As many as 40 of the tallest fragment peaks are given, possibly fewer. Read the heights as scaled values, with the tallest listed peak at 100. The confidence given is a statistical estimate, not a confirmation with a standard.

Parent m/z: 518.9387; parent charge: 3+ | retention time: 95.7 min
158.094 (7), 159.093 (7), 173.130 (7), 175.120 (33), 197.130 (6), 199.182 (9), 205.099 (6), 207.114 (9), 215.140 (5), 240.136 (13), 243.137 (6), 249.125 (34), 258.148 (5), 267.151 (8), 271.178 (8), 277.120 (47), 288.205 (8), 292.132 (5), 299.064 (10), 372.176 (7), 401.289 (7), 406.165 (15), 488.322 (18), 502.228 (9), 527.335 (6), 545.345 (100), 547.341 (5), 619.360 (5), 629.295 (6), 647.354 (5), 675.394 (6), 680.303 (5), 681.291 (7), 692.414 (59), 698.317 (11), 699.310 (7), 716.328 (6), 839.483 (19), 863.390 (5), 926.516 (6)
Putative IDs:
  EKGENASFFGSLLR, firm, 99%
PTMs: none
Elemental formula: C69H107N19O22
Theoretical neutral mass: 1553.7838 Da
Precursor mass error: +6.7 ppm
Matched intensity: 60%
Bond coverage: 9 of 13
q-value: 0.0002
Species: Bombyx mori
Neutral mass: 1553.794 Da
Residues the ladder does not order: E1-K2, G3-A6
Ions assigned:
158.094 7 y1-NH3
159.093 7 ?
173.130 7 ?
175.120 33 y1
197.130 6 ?
199.182 9 ?
205.099 6 int(FG)
207.114 9 ?
215.140 5 ?
240.136 13 b2-H2O
243.137 6 ?
249.125 34 ?
258.148 5 b2
267.151 8 ?
271.178 8 y2-NH3
277.120 47 ?
288.205 8 y2
292.132 5 int(FGS)
299.064 10 ?
372.176 7 ?
401.289 7 y3
406.165 15 ?
488.322 18 y4
502.228 9 ?
527.335 6 y5-H2O
545.345 100 y5
547.341 5 ?
619.360 5 ?
629.295 6 b6
647.354 5 ?
675.394 6 ?
680.303 5 ?
681.291 7 ?
692.414 59 y6
698.317 11 b7-H2O
699.310 7 ?
716.328 6 b7
839.483 19 y7
863.390 5 b8
926.516 6 y8

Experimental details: Organism(s): Bombyx mori. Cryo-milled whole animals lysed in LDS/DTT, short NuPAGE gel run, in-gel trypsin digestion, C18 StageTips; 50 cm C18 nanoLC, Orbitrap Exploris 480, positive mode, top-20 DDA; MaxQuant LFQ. Recorded for this sample: material: whole animal; time: egg, freshly laid (white); stage: egg. Proteolysis: trypsin. Fragmentation was carried out by HCD, with Orbitrap Exploris 480 as the instrument.